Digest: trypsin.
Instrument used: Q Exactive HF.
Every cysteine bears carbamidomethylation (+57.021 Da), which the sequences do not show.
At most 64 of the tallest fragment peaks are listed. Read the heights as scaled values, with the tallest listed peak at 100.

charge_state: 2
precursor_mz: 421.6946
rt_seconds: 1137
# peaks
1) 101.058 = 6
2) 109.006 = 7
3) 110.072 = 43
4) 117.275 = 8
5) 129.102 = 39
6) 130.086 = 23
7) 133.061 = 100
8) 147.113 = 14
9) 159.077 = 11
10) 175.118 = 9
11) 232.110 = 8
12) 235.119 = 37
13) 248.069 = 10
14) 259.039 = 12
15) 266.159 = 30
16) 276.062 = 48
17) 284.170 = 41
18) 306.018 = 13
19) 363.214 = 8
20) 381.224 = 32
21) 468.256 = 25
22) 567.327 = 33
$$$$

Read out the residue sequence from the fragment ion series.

Precursor neutral mass is 841.375 Da (m/z 421.6946, charge state 2+).

Reading from the C-terminal end, the y series starts at water plus a proton (19.018):
y1 147.113: +128.095 = K
y2 284.170: +137.057 = H
y3 381.224: +97.054 = P
y4 468.256: +87.032 = S
y5 567.327: +99.071 = V
Taking the last y ion from MH+ leaves 275.05 = a gap that could be C(+57.02) + D

These steps get as far as [275.05 Da]VSPHK, leaving the gaps open.

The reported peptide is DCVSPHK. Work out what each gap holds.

The gap of 275.05 is DC[Carbamidomethyl], calculated 275.058.
The whole peptide comes to 841.375 Da, against 841.375 measured.

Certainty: 99%
Ions assigned: 276.062 is b2, 110.072 is imm(H), 284.170 is y2, 129.102 is y1-H2O, 235.119 is internal-PH, 567.327 is y5, 381.224 is y3, 266.159 is y2-H2O, 468.256 is y4, 130.086 is y1-NH3, 147.113 is y1, 248.069 is a2, 363.214 is y3-H2O